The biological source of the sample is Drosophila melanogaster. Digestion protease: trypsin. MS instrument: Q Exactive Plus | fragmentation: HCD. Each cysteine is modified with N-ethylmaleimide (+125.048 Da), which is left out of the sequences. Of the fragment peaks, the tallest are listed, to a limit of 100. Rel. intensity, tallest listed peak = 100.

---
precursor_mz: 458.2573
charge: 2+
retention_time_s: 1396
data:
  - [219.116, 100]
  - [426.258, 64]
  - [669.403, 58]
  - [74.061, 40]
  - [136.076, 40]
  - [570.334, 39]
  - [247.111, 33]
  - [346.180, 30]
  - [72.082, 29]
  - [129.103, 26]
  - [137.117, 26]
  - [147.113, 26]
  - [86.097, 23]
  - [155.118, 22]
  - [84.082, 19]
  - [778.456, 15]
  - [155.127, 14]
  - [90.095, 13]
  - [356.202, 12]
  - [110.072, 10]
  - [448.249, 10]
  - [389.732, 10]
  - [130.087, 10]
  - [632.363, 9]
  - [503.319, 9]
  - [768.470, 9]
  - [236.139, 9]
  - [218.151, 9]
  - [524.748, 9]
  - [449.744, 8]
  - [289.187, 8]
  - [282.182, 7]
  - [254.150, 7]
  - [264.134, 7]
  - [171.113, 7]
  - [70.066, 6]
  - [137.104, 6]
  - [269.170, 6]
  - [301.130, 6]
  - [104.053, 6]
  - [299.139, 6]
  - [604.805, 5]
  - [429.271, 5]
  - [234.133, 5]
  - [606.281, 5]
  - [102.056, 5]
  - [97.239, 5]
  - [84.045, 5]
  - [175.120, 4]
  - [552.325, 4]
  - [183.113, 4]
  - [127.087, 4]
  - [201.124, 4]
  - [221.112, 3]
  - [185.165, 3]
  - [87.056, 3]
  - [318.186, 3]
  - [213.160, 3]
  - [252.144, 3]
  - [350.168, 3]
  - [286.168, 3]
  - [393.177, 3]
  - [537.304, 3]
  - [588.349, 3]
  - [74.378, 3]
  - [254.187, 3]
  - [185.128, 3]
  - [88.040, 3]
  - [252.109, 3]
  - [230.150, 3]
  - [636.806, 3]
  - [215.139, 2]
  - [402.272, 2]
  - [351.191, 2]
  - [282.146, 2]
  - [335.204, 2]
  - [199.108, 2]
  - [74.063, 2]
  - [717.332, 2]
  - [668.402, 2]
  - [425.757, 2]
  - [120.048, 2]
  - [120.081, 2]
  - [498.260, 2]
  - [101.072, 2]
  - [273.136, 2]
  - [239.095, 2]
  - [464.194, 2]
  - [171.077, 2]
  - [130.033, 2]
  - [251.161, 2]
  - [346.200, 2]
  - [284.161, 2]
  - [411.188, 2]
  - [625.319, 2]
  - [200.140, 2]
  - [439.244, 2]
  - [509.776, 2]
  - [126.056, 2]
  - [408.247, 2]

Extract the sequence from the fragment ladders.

The precursor m/z of 458.2573 at charge 2+ translates to a neutral mass of 914.500 Da.

The y series is read from the C-terminus and starts from water plus a proton (19.018):
y1 155.127: +136.109 = K(+8.01)
y2 269.170: +114.043 = N
y3 356.202: +87.032 = S
y5 570.334: +214.132 = possibly L/I + T (order not shown)
y6 669.403: +99.069 = V
y7 768.470: +99.067 = V
The gap from the last y ion to the whole peptide (MH+) is 147.04, which corresponds to M(+15.99)

Reading the b ions from the N-terminus, with a proton (1.007) as the start:
b2 247.111: +246.104 = possibly M(+15.99) + V (order not shown)
b3 346.180: +99.069 = V

Together the steps give M[Oxidation]VV[gap 214.132]SNK[Label:13C(6)15N(2)], with each open stretch written as its mass.

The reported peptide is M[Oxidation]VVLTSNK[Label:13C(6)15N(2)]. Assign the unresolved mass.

The gap of 214.132 is LT, calculated 214.132.
Its calculated mass is 914.499 Da, and the precursor gives 914.500.

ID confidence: 0.99
Peak annotations: 155.13 (y1), 269.17 (y2), 356.20 (y3), 570.33 (y5), 669.40 (y6), 335.20 (y6(2+)), 768.47 (y7), 247.11 (b2), 346.18 (b3), 137.12 (y1-18), 251.16 (y2-18), 252.14 (y2-17), 439.24 (y4-18), 552.33 (y5-18), 183.11 (b2-64), 282.18 (b3-64), 120.05 (a1), 219.12 (a2), 318.19 (a3), 426.26 (p-64(2+)), 449.74 (p-17(2+)), 72.08 (Imm-V), 74.06 (Imm-T), 86.10 (Imm-L/I), 87.06 (Imm-N), 104.05 (Imm-M)